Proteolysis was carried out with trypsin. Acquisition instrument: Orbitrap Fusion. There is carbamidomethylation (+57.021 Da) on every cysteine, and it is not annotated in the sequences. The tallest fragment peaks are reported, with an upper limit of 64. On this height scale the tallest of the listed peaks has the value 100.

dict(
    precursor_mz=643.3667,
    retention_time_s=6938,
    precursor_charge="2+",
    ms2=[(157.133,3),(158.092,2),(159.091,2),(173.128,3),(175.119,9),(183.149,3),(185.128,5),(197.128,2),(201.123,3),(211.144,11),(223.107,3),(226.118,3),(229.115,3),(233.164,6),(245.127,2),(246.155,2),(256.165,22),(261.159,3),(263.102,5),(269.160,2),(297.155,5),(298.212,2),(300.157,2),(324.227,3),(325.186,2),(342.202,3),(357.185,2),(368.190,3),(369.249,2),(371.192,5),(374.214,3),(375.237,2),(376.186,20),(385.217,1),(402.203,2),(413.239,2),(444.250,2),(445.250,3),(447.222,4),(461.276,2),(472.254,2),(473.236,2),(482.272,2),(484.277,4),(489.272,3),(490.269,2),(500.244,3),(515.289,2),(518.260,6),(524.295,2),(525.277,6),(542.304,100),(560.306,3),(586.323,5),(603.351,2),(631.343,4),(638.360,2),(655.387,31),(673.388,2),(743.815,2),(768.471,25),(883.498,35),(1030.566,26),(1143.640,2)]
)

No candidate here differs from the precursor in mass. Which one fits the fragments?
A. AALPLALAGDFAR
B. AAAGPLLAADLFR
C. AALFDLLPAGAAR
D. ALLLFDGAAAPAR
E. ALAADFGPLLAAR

The answer is C, AALFDLLPAGAAR.

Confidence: 99%
Annotated peaks:
- 157.13: internal AL-CO
- 158.09: y1-NH3
- 175.12: y1
- 183.15: internal LP-CO
- 185.13: internal AL
- 211.14: internal LP
- 226.12: internal PAG
- 233.16: internal LF-CO
- 246.16: y2
- 256.17: b3
- 261.16: internal LF
- 263.10: internal FD
- 297.16: internal PAGA
- 324.23: internal LLP
- 342.20: internal DLL
- 357.19: y4-NH3
- 368.19: internal PAGAA
- 374.21: y4
- 376.19: internal LFD
- 445.25: y5
- 447.22: internal ALFD
- 489.27: internal LFDL
- 490.27: a5
- 500.24: b5-H2O
- 518.26: b5
- 525.28: y6-NH3
- 542.30: y6
- 603.35: a6
- 631.34: b6
- 638.36: y7-NH3
- 655.39: y7
- 768.47: y8
- 883.50: y9
- 1030.57: y10
- 1143.64: y11